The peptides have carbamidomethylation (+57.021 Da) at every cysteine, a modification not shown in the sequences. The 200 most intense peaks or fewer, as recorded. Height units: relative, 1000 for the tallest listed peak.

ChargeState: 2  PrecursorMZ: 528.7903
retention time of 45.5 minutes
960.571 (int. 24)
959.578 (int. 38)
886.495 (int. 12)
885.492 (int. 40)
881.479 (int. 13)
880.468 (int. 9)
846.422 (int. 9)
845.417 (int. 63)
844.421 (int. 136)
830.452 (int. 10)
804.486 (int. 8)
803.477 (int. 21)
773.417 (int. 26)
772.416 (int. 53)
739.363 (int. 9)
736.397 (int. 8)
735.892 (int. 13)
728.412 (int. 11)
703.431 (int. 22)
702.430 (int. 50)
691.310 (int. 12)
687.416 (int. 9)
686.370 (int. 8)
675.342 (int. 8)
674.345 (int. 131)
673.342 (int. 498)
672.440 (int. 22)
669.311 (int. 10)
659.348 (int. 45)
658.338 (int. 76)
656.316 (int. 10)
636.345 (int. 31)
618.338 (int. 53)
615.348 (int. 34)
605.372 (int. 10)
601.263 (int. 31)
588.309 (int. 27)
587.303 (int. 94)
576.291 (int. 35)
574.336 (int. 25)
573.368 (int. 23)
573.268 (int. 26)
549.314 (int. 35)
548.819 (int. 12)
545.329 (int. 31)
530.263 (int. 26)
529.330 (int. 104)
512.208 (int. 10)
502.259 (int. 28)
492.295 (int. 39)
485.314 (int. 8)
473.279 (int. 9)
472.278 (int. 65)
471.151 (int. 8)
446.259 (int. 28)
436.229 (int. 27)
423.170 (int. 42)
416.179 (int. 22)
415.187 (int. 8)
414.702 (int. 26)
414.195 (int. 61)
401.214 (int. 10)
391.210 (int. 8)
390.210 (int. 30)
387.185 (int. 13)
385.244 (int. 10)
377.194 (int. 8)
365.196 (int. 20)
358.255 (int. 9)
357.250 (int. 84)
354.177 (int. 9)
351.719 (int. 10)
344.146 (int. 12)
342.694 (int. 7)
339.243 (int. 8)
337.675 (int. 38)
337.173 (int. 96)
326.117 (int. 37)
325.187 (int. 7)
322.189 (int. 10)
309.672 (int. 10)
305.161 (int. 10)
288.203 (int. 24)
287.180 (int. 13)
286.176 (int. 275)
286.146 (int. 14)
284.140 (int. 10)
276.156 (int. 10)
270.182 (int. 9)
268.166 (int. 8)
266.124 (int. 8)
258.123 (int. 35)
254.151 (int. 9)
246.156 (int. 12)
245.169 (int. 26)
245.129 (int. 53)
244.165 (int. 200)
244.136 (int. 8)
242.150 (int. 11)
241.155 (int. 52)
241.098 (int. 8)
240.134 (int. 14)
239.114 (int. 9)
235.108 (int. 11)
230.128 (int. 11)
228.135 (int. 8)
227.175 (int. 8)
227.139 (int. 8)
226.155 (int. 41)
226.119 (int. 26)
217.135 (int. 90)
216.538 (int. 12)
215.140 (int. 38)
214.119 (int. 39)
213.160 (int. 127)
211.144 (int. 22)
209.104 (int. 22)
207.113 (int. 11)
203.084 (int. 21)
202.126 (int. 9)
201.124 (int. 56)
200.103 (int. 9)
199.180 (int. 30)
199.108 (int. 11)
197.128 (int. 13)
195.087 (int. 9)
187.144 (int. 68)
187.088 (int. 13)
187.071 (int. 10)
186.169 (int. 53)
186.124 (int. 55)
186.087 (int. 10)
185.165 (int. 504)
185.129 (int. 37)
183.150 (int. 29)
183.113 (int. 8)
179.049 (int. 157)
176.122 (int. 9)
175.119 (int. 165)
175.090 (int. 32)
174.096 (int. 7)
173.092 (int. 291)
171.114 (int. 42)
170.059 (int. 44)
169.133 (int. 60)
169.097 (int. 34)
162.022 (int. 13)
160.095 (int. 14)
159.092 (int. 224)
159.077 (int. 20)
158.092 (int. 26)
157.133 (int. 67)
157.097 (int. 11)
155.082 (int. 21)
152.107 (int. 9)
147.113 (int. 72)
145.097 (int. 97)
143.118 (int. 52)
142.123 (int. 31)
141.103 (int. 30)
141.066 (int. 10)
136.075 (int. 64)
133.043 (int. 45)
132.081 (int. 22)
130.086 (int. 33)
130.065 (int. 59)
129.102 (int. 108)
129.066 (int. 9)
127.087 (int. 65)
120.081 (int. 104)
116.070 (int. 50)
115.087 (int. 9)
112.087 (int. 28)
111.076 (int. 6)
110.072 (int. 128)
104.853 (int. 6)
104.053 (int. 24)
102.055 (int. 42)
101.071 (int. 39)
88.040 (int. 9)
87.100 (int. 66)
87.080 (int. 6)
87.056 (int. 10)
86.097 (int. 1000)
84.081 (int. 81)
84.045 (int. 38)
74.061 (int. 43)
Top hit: IVWADDLPK, 0.99
Elemental formula: C50H77N11O14; Calculated mass: 1055.5651 Da; Explained intensity: 35%; Bond coverage: 7 of 8; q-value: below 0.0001; Protein: Acetate--CoA ligase (acs, Q0RDF8); Location: 638-646; Precursor neutral mass: 1055.566 Da; Order taken from the database: I1-V2
Marked peaks:
84.08: imm K-NH3
86.10: imm L/I
87.10: imm L/I isotope
88.04: imm D
129.10: y1-H2O
130.09: y1-NH3
147.11: y1
159.09: imm W
160.10: imm W isotope
185.17: a2
186.17: a2 isotope
213.16: b2
226.16: y2-H2O
227.14: y2-NH3
244.17: y2
245.17: y2 isotope
344.15: internal-DDL
357.25: y3
358.26: y3 isotope
472.28: y4
473.28: y4 isotope
587.30: y5
588.31: y5 isotope
658.34: y6
844.42: y7
Looks chimeric with: LTGDTHGVTPIGIFR, charge 3, m/z 528.62; its peaks: y1 175.12, b2 215.14, y2 322.19, b4 387.19, y4 492.30, y6 702.43, y7 803.48

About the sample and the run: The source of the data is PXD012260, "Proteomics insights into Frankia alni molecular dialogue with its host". Biological source: Frankia alni ACN14a. Digestion protease: trypsin. Spectrometer: Q Exactive.